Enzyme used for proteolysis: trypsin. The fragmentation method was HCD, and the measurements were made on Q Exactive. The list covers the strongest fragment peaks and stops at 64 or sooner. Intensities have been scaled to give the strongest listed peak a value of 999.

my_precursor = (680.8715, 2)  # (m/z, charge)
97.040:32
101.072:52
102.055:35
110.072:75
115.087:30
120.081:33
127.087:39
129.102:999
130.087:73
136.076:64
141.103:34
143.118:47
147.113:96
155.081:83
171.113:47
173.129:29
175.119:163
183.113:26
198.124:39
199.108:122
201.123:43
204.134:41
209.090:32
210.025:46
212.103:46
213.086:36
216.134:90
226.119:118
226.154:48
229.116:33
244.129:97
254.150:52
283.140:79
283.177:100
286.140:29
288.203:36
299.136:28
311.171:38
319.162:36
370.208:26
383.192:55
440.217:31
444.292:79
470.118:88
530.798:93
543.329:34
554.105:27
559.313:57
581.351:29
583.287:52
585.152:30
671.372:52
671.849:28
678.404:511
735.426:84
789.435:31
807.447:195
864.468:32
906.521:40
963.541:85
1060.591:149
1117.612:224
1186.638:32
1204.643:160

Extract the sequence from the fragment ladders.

The precursor at m/z 680.8715, charge 2+, has a neutral mass of 1359.728 Da.

y series, reading in from the C-terminus, initial value water plus a proton (19.018):
y1 175.119: +156.101 = R
y2 288.203: +113.084 = L/I
y ion 444.292: +156.089 = maybe R, or G + V; order not shown
y ion 581.351: +137.059 = H
y ion 678.404: +97.053 = P
y ion 807.447: +129.043 = E
y ion 906.521: +99.074 = V
y ion 963.541: +57.020 = G
y ion 1060.591: +97.050 = P
y ion 1117.612: +57.021 = G
y ion 1204.643: +87.031 = S
The last y ion falls 156.09 short of MH+, which corresponds to V with the terminal +57.02

From these steps alone: [Carbamidomethyl]-VSGPGVEPH[156.089 Da]LR. Leu and Ile weigh the same, so both are written L.

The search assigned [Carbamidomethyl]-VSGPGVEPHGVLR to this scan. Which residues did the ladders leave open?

156.089: GV, 156.090 by calculation
The whole peptide comes to 1359.726 Da, against 1359.728 measured.

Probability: 0.85
Ion assignments: 102.055 imm(E), 110.072 imm(H), 127.087 internal GP-28, 129.102 a(1), 155.081 internal GP, 175.119 y(1), 201.123 internal VE-28, 212.103 internal GPG, 216.134 a(2), 226.119 b(2)-18, 229.116 internal VE, 244.129 b(2), 254.150 internal PGV, 283.140 b(3)-18, 286.140 internal GVE, 288.203 y(2), 299.136 internal SGPG, 311.171 internal GPGV, 383.192 internal PGVE, 444.292 y(4), 530.798 y(10)(2+), 559.313 y(11)(2+), 581.351 y(5), 678.404 y(6), 789.435 y(7)-18, 807.447 y(7), 906.521 y(8), 963.541 y(9), 1060.591 y(10), 1117.612 y(11), 1204.643 y(12)